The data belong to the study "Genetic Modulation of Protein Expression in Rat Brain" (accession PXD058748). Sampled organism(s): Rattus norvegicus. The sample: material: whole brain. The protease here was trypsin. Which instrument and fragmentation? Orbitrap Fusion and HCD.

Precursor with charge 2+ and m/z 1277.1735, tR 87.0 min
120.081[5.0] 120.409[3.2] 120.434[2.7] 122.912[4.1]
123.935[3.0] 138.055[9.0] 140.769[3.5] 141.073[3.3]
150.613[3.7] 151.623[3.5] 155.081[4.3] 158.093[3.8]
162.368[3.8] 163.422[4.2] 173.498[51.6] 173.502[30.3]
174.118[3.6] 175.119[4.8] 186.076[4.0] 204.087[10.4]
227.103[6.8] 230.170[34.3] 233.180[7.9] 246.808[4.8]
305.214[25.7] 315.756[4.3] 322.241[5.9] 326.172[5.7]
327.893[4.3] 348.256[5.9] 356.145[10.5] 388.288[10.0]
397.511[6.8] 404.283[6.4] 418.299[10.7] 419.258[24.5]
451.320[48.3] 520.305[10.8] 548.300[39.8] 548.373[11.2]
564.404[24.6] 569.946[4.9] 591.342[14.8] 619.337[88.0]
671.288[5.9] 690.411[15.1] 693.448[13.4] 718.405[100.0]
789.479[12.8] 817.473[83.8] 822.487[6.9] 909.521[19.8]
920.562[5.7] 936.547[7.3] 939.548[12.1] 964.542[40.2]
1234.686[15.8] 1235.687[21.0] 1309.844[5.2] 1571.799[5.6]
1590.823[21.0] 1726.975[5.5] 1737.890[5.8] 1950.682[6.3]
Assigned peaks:
451.320 → y1 +K[+304.2071]
564.404 → y2 +L
693.448 → y3 +E
822.487 → y4 +E
909.521 → y5 +S
1234.686 → y8 +PEV
419.258 → b1 +[+304.2071]-N
548.300 → b2 +E
619.337 → b3 +A
718.405 → b4 +V
817.473 → b5 +V
964.542 → b6 +F
1571.799 → y11-18
520.305 → a2
591.342 → a3
690.411 → a4
789.479 → a5
936.547 → a6
227.103 → internal-PE
326.172 → internal-PEV
356.145 → internal-PEE
671.288 → internal-PEVSEE
120.081 → immonium F
305.214 → intact tag
1235.687 → y8 isotope
Possible sequences:
1. [+304.2071]-NEAVVFPEEPEVSEELK[+304.2071] | probable
Formula: C102[13C]14H183N21[15N]4O38; Calculated monoisotopic mass: 2552.3507 Da; Precursor error: -7.1 ppm; Share of listed intensity explained: 66%; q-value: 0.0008; From protein: Calcium/calmodulin-dependent protein kinase kinase 1 (Camkk1, P97756); Protein positions: 367-383; Organism: Rattus norvegicus